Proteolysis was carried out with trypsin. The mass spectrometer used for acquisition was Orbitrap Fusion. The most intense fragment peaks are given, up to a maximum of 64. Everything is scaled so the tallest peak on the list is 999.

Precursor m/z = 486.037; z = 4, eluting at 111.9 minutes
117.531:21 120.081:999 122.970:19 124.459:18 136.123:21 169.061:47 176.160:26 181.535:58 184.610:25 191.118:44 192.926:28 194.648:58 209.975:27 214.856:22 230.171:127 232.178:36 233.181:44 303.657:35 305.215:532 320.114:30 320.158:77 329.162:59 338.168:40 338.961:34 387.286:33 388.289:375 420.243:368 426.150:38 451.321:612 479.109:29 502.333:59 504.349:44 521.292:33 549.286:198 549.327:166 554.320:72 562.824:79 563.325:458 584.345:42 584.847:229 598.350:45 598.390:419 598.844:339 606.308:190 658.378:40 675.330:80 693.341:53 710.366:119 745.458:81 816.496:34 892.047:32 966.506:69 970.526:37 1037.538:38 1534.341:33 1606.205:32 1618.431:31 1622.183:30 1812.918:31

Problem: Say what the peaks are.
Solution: y1 451.321 | y2 598.390 | y3 745.458 | y4 816.496 | b1 420.243 | b2 549.286 | b3 606.308 | b4 693.341 | b5++ 563.325 | b6++ 598.844 | b4-H2O 675.330 | b5-H2O++ 554.320 | a2 521.292 | int K(tmtpro)A 504.349 | imm. F 120.081 | intact tag 305.215

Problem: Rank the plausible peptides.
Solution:
- (tmtpro)-DEGSK(tmtpro)AFFK(tmtpro) (99%)

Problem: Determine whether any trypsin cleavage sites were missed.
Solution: 1, on the C-terminal side of K5.